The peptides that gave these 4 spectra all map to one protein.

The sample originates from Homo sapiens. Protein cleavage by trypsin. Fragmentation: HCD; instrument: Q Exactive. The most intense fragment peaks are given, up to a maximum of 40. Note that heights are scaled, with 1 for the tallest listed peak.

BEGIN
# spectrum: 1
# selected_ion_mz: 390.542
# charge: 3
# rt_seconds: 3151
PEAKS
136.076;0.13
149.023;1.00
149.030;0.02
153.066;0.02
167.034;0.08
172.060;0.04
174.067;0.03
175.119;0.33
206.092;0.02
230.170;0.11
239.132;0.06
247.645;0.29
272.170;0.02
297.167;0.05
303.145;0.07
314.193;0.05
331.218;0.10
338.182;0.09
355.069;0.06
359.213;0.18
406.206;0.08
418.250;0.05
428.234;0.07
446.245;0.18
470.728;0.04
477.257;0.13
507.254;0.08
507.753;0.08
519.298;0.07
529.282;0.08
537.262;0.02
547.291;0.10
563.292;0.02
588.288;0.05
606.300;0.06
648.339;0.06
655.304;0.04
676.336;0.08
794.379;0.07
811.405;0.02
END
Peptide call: [TMT6plex]-ESTEYRR - confident
Matched peaks:
* 175.119 = y(1)
* 331.218 = y(2)
* 247.645 = y(3)++
* 811.405 = y(6)
* 406.206 = y(6)++
* 359.213 = b(1)
* 446.245 = b(2)
* 547.291 = b(3)
* 676.336 = b(4)
* 314.193 = y(2)-NH3
* 477.257 = y(3)-NH3
* 239.132 = y(3)-NH3++
* 606.300 = y(4)-NH3
* 794.379 = y(6)-NH3
* 428.234 = b(2)-H2O
* 529.282 = b(3)-H2O
* 418.250 = a(2)
* 519.298 = a(3)
* 648.339 = a(4)
* 136.076 = imm. Y
* 230.170 = intact tag

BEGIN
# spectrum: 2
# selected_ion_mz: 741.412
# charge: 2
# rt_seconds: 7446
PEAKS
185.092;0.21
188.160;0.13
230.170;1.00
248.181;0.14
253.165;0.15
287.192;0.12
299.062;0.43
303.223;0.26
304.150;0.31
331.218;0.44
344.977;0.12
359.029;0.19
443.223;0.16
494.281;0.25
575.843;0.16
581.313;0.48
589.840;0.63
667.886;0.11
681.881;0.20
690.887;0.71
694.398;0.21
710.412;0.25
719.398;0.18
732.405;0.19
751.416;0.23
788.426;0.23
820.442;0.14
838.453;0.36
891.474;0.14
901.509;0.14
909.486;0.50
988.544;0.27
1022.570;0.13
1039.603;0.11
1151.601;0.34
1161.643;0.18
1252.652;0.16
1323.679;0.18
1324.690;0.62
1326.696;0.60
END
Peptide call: [TMT6plex]-TYSLGSALRPST - confident
Matched peaks:
* 304.150 = y(3)
* 788.426 = y(8)
* 901.509 = y(9)
* 988.544 = y(10)
* 1151.601 = y(11)
* 331.218 = b(1)
* 494.281 = b(2)
* 581.313 = b(3)
* 694.398 = b(4)
* 751.416 = b(5)
* 838.453 = b(6)
* 909.486 = b(7)
* 1022.570 = b(8)
* 589.840 = b(9)++
* 681.881 = b(11)++
* 443.223 = y(4)-NH3
* 820.442 = b(6)-H2O
* 891.474 = b(7)-H2O
* 1161.643 = b(9)-NH3
* 303.223 = a(1)
* 732.405 = prec-H2O++
* 185.092 = internal PS
* 230.170 = intact tag

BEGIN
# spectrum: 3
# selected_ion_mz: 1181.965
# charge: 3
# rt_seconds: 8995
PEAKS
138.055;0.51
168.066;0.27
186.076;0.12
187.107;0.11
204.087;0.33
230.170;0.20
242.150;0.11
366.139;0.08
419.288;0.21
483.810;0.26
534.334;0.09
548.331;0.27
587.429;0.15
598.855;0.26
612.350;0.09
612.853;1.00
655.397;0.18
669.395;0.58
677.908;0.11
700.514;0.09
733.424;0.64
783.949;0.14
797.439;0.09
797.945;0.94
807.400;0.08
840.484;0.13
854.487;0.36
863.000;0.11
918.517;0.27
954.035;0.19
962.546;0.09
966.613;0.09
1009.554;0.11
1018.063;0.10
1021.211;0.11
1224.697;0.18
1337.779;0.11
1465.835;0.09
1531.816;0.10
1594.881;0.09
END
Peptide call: [TMT6plex]-K[TMT6plex]LHEEEIQELQAQIQEQHVQIDVDVS - confident
Matched peaks:
* 587.429 = b(1)
* 700.514 = b(2)
* 419.288 = b(3)++
* 966.613 = b(4)
* 483.810 = b(4)++
* 548.331 = b(5)++
* 1224.697 = b(6)
* 612.853 = b(6)++
* 1337.779 = b(7)
* 669.395 = b(7)++
* 1465.835 = b(8)
* 733.424 = b(8)++
* 1594.881 = b(9)
* 797.945 = b(9)++
* 854.487 = b(10)++
* 918.517 = b(11)++
* 954.035 = b(12)++
* 1018.063 = b(13)++
* 187.107 = y(2)-H2O
* 1009.554 = b(13)-NH3++
* 242.150 = internal IQ
* 230.170 = intact tag

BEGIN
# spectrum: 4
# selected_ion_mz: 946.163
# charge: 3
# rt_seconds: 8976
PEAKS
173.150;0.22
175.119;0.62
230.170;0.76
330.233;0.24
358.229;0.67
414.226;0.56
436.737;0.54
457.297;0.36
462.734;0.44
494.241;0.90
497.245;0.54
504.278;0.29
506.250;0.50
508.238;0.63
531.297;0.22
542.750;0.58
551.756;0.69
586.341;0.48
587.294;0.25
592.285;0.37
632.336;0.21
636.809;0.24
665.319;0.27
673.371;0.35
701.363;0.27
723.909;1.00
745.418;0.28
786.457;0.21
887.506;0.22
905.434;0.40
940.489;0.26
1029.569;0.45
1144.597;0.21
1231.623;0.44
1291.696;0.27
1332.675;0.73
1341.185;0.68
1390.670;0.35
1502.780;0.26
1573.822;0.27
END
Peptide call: [TMT6plex]-QVQ[Deamidated]SLTC[Carbamidomethyl]EVDALK[TMT6plex]GTNESLER - confident
Matched peaks:
* 175.119 = y(1)
* 504.278 = y(4)
* 905.434 = y(8)
* 723.909 = y(11)++
* 358.229 = b(1)
* 457.297 = b(2)
* 586.341 = b(3)
* 673.371 = b(4)
* 786.457 = b(5)
* 887.506 = b(6)
* 1390.670 = b(10)
* 1231.623 = y(20)-NH3++
* 330.233 = a(1)
* 940.489 = prec-NH3+++
* 230.170 = intact tag

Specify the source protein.
Vimentin (VIM, P08670).

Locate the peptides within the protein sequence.
TYSLGSALRPST (37-48), KLHEEEIQELQAQIQEQHVQIDVDVS (236-261), ESTEYRR (315-321), QVQSLTCEVDALKGTNESLER (322-342).

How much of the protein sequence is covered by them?
The peptides cover 66 of the 466 residues, i.e. 14%.